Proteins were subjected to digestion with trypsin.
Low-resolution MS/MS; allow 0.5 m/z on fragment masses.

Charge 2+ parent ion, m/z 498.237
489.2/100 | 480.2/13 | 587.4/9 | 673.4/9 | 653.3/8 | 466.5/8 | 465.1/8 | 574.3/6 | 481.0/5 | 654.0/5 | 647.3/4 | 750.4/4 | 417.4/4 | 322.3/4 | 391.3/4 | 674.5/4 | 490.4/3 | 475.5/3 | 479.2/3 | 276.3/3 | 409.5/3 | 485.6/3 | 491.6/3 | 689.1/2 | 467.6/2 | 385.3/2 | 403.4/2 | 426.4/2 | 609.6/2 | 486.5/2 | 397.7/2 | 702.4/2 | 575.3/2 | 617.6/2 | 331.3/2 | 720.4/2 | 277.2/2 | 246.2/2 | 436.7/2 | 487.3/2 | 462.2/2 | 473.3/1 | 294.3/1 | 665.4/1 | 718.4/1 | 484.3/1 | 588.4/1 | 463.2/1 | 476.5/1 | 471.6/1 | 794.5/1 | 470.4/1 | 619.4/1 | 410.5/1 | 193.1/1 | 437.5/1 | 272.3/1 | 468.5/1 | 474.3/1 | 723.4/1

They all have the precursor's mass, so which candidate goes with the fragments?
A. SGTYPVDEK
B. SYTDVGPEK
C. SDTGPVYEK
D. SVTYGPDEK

Answer: A

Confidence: high
Matched peaks:
* 276.3 = y2
* 587.4 = y5
* 750.4 = y6
* 426.4 = y7++
* 489.2 = precursor-H2O++
* 588.4 = y5 M+1